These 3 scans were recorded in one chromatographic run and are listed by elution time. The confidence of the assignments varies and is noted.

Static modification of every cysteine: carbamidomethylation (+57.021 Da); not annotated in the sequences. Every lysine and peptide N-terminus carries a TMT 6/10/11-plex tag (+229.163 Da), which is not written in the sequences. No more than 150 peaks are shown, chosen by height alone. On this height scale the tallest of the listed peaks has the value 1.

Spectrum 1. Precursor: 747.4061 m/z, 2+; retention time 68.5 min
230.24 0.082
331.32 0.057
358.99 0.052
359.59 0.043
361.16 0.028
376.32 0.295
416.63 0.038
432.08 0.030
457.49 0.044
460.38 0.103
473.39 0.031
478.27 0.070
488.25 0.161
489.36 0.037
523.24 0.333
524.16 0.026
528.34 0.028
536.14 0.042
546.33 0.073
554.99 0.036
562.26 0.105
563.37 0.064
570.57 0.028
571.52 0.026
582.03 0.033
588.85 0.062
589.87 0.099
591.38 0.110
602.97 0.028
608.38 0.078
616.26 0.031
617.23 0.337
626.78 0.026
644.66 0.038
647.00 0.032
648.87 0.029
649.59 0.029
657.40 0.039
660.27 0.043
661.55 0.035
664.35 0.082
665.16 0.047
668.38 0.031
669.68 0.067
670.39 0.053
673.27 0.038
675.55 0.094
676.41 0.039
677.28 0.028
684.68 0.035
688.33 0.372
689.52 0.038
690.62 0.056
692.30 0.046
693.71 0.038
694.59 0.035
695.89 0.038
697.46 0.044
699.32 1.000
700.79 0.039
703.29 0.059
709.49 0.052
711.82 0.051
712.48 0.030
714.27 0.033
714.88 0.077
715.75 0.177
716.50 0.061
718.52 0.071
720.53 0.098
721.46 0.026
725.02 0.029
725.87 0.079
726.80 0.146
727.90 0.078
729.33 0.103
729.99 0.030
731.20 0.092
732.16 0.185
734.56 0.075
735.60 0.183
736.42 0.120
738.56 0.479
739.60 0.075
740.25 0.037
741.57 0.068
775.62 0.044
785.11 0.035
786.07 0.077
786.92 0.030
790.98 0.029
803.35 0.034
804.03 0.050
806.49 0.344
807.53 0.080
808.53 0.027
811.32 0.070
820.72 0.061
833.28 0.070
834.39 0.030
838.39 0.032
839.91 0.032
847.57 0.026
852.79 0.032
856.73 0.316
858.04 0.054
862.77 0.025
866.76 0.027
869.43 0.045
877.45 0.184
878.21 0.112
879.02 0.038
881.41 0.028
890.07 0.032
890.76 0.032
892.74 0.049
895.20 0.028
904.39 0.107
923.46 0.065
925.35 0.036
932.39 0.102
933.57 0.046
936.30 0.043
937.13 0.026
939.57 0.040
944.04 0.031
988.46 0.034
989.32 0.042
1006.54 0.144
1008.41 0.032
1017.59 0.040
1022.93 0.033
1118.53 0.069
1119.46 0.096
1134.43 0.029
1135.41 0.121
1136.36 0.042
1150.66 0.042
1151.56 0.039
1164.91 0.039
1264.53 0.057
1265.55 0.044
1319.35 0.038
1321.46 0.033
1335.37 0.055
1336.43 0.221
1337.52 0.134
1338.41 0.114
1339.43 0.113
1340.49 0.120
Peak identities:
y1 376.32
y2 562.26
y3 709.49
y4 806.49
y5 877.45
y6 1006.54
b2 488.25
b3 617.23
b4 688.33
b6 932.39
b4-H2O 670.39
a2 460.38
precursor-H2O^2+ 738.56
b2 M+1 489.36
b4 M+1 689.52
y4 M+1 807.53
b6 M+1 933.57
Top hit: EEEAPFWK, 95%

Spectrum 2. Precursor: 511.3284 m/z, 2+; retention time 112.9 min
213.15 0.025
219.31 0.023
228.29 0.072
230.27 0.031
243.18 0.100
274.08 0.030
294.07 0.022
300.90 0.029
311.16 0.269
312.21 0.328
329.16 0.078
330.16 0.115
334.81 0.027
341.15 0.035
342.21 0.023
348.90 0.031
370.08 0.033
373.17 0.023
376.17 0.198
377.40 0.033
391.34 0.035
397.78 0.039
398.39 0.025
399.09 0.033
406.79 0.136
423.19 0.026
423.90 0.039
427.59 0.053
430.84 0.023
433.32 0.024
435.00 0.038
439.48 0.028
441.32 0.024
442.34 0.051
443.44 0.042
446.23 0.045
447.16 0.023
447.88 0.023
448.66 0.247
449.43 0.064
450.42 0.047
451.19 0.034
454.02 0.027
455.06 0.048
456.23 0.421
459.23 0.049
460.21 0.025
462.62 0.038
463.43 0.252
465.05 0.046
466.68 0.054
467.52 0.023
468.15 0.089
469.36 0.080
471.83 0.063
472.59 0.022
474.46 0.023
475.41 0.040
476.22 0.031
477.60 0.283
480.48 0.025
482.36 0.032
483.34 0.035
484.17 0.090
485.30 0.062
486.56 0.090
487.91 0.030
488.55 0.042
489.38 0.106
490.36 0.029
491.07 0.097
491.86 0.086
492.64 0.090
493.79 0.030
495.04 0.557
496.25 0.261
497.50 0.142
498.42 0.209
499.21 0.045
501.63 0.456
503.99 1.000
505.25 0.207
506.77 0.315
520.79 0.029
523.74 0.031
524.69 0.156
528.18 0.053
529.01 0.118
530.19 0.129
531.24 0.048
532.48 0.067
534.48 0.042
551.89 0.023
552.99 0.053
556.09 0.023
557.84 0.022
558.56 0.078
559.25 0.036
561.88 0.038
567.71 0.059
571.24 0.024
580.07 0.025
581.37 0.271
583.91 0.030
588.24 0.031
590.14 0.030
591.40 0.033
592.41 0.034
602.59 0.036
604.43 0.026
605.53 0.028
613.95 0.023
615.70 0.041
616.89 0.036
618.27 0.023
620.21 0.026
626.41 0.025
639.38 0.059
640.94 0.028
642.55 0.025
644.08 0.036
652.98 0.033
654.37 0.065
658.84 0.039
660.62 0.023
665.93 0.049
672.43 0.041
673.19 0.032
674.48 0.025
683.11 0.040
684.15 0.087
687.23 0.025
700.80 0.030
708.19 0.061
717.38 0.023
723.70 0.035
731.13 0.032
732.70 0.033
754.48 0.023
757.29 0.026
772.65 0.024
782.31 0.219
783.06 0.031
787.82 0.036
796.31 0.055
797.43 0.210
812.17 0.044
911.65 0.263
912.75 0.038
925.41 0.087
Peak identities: none made
Top hit: no peptide assigned

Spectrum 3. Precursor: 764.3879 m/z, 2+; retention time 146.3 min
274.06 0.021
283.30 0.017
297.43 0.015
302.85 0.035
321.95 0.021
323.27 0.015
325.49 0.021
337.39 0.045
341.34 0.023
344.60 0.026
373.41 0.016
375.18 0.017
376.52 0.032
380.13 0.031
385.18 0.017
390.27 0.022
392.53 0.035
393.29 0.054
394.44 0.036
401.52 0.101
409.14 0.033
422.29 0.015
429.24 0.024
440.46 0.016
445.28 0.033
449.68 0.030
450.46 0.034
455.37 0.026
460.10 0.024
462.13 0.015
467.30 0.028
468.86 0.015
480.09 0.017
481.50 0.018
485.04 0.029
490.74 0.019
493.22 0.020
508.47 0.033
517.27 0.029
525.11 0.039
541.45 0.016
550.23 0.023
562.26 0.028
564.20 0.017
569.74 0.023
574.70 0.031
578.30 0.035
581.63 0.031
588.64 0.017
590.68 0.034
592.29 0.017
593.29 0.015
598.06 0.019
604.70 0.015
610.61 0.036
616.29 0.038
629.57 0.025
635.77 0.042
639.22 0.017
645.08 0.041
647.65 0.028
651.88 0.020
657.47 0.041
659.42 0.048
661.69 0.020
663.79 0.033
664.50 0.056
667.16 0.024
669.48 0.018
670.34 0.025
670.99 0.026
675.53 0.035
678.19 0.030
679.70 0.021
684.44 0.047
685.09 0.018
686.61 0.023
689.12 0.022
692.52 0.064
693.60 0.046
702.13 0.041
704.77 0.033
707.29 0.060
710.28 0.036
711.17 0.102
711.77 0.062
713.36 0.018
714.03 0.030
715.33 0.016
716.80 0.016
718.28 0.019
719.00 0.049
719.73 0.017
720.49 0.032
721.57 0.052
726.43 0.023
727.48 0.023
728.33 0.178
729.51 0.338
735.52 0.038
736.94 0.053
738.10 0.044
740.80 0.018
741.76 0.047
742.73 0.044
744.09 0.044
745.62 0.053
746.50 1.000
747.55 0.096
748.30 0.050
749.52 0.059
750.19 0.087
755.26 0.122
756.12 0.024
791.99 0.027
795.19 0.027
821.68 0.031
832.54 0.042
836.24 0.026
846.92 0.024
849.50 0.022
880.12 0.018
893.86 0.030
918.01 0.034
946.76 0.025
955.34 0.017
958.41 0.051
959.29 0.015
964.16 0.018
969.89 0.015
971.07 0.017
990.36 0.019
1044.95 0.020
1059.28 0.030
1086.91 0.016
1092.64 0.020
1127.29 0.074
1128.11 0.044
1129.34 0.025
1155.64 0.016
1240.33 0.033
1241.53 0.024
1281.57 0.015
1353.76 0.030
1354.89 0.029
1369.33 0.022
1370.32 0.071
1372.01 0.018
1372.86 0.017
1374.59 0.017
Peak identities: none made
Top hit: none found

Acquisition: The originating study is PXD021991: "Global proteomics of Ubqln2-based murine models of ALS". The study covers Homo sapiens and Mus musculus. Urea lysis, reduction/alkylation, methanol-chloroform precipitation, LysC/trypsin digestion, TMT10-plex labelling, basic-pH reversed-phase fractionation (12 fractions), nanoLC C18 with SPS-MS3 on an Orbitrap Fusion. Sample conditions: material: hippocampus; tmt channels: Ubqln2 knockout and wild type littermates mixed; method: TMT10-plex SPS-MS3, Orbitrap Fusion; fraction: 1. Digestion of the proteins employed trypsin. The fragmentation method was CID. Fragment tolerance: 0.5 m/z.